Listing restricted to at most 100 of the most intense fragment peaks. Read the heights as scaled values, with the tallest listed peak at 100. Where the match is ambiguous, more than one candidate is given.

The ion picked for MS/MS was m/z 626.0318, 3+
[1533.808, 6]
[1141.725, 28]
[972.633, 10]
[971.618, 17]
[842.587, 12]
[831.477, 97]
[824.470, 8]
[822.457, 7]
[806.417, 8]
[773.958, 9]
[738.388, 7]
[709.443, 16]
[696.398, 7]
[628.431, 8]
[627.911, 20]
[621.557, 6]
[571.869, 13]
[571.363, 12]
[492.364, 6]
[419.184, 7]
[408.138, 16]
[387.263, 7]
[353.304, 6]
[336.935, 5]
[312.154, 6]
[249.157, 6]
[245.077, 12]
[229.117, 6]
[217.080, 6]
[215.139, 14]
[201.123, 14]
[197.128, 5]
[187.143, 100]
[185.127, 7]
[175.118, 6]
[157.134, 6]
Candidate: TIDEYLGLETLKLIVR
Est. probability: 99%
Mods: none
Molecular formula: C86H146N20O26
Mass error: +1.0 ppm
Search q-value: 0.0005
Protein match: Small ribosomal subunit protein uS9 (rpsI, C0CVE1)
Organism: [Clostridium] asparagiforme
Neutral mass: 1875.074 Da
Order not shown by the fragments: T1-I2, G7-L8, T10-V15
Peak assignments:
* 175.118 = y1+
* 842.587 = y7+
* 971.618 = y8+
* 1141.725 = y10+
* 571.363 = y10++
* 627.911 = y11++
* 709.443 = y12++
* 773.958 = y13++
* 831.477 = y14++
* 215.139 = b2+
* 822.457 = y14-H2O++
* 197.128 = b2-H2O+
* 312.154 = b3-H2O+
* 187.143 = a2+
* 201.123 = internal ID-CO
* 217.080 = internal DE-CO
* 229.117 = internal ID
* 245.077 = internal DE
* 408.138 = internal DEY
* 571.869 = y10++ isotope

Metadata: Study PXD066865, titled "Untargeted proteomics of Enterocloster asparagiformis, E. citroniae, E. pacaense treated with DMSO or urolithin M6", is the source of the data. Recorded for this sample: material: cell lysate; treatment: vehicle (DMSO); time: 4 h. Digested with trypsin. Instrument: Orbitrap Fusion.